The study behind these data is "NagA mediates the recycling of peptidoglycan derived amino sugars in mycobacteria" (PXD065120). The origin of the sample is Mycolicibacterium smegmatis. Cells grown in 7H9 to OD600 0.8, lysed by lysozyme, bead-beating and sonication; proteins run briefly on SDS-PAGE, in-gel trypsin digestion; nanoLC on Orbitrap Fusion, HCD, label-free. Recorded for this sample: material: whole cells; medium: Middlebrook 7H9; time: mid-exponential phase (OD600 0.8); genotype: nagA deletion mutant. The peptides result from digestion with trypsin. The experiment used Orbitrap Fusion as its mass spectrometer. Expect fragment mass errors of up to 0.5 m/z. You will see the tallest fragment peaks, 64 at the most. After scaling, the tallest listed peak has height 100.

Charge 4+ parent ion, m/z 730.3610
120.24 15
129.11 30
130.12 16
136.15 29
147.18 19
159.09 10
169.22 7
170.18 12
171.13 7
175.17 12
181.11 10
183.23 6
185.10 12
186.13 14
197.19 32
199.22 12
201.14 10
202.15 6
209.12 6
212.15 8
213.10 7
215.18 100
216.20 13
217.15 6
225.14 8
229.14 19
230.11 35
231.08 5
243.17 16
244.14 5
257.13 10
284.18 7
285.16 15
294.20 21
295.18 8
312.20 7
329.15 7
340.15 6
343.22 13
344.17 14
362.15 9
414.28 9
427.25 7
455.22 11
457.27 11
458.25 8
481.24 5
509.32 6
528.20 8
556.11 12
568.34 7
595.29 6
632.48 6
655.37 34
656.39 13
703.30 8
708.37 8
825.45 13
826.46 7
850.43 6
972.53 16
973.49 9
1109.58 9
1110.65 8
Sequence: EIIDNVTDMAHFFYIHFGLPTYFK (fairly confident, 90%)
Calculated monoisotopic mass: 2917.4149 Da; Mass error: -0.0 ppm; Share of listed intensity explained: 45%; Bonds covered: 8 of 23; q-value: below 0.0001; Species: Mycolicibacterium smegmatis; Measured neutral mass: 2917.415 Da; Stretches of unproven order: E1-I2, I3-I15, G18-L19, P20-T21
Peak assignments:
Imm-F: 120.24
y1-H2O: 129.11
Imm-Y: 136.15
y1: 147.18
a2: 215.18
b2-H2O: 225.14
y3^2: 229.14
b2: 243.17
y2: 294.20
y3: 457.27
b5-NH3: 568.34
y5: 655.37
y7: 825.45
y7 iso1: 826.46
y8: 972.53
y8 iso1: 973.49
y9: 1109.58
y9 iso1: 1110.65